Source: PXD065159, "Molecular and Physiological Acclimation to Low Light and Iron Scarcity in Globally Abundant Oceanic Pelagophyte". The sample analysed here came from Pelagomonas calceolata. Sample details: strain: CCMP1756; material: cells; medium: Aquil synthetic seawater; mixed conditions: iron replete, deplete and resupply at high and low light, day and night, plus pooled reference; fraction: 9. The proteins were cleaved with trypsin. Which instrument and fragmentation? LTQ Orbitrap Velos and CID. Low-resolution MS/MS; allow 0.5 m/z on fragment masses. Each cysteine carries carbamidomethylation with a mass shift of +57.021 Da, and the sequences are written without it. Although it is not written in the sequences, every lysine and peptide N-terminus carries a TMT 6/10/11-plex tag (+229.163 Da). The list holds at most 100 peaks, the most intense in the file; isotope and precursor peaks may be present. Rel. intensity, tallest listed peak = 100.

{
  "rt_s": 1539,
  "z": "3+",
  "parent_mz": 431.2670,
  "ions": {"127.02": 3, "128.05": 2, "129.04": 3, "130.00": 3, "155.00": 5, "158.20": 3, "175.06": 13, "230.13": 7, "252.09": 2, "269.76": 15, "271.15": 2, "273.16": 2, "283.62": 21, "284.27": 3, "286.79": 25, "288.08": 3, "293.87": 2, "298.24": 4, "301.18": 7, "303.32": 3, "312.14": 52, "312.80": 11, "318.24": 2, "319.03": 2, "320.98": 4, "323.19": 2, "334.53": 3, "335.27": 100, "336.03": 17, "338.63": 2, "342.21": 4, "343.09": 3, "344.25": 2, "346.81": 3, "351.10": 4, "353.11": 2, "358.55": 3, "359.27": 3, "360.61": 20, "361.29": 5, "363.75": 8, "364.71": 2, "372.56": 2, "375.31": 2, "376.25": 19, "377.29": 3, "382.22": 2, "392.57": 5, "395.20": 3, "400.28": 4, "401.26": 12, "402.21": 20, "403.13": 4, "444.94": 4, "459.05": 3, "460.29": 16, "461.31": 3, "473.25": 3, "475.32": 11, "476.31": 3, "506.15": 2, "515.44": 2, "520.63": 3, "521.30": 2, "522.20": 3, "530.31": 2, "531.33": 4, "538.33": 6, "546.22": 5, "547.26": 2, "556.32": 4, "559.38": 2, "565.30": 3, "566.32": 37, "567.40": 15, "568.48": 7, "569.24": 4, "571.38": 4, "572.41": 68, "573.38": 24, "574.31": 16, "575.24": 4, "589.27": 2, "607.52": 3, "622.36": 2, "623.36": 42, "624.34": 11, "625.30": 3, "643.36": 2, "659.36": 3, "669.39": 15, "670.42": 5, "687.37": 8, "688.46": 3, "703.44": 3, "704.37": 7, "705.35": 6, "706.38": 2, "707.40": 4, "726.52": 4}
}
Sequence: AQHGPPVK (secure)
Modified residues: only the fixed ones | Formula: C53[13C]8H100N14[15N]2O14 | Monoisotopic mass: 1290.7814 Da | Cleavages seen: 6 of 7 | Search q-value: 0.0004 | Order not shown by the fragments: Q2-H3
Annotated peaks: 273.16 [a1+], 283.62 [b3++], 286.79 [y3++], 301.18 [b1+], 312.14 [b4++], 335.27 [y4++], 360.61 [b5++], 376.25 [y1+], 377.29 [y1+ iso1], 401.26 [a2+], 475.32 [y2+], 476.31 [y2+ iso1], 538.33 [a3+], 566.32 [b3+], 567.40 [b3+ iso1], 572.41 [y3+], 573.38 [y3+ iso1], 623.36 [b4+], 624.34 [b4+ iso1], 669.39 [y4+], 670.42 [y4+ iso1], 726.52 [y5+]